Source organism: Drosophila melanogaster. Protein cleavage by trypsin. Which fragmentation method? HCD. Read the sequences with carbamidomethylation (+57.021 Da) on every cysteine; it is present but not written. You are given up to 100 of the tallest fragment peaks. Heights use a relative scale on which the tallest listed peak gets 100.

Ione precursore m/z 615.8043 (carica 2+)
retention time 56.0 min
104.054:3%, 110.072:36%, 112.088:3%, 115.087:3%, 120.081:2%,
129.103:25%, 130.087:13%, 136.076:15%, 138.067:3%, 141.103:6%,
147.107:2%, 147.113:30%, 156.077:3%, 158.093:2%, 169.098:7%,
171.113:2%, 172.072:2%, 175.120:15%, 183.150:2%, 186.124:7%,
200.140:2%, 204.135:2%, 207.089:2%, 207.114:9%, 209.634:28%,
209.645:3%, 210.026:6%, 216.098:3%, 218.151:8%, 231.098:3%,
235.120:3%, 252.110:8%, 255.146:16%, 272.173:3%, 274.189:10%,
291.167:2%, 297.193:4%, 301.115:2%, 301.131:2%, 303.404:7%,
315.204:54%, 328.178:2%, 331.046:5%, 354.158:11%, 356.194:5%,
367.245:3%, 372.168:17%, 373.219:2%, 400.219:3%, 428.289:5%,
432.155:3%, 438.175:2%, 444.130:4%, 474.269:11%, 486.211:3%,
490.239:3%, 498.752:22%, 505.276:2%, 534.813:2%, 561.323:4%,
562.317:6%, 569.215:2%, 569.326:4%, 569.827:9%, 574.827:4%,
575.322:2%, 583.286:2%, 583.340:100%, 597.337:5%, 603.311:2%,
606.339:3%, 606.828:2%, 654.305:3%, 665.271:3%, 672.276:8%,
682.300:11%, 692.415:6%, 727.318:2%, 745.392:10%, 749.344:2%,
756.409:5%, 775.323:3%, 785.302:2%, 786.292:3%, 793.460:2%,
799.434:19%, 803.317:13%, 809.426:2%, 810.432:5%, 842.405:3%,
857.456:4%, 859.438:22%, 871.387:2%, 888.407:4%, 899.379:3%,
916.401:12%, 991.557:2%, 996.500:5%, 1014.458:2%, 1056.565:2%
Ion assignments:
- 147.113: y1 +K
- 218.151: y2 +A
- 315.204: y3 +P
- 428.289: y4 +L
- 745.392: y7 +GEM
- 859.438: y8 +N
- 996.500: y9 +H
- 498.752: y9^2
- 372.168: b3 +AYH
- 486.211: b4 +N
- 672.276: b6 +GE
- 803.317: b7 +M
- 916.401: b8 +L
- 129.103: y1-H2O
- 130.087: y1-NH3
- 200.140: y2-H2O
- 297.193: y3-H2O
- 842.405: y8-NH3
- 490.239: y9-NH3^2
- 354.158: b3-H2O
- 785.302: b7-H2O
- 786.292: b7-NH3
- 899.379: b8-NH3
- 207.114: a2
- 775.323: a7
- 888.407: a8
- 141.103: internal PA-CO
- 169.098: internal PA
- 172.072: internal NG
- 252.110: internal HN
- 301.115: internal NGE
- 301.131: internal YH
- 432.155: internal NGEM
- 438.175: internal HNGE
- 104.054: Imm-M
- 110.072: Imm-H
- 136.076: Imm-Y
Interpretation: AYHNGEMLPAK
Certainty: very strong
Mods: none
Monoisotopic mass: 1229.5863 Da
Bonds covered: 8 of 10
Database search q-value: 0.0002
Protein match: RE03883p (Dmel\CG13321, Q7JZZ3)
Protein positions: 36-46
Taxon: Drosophila melanogaster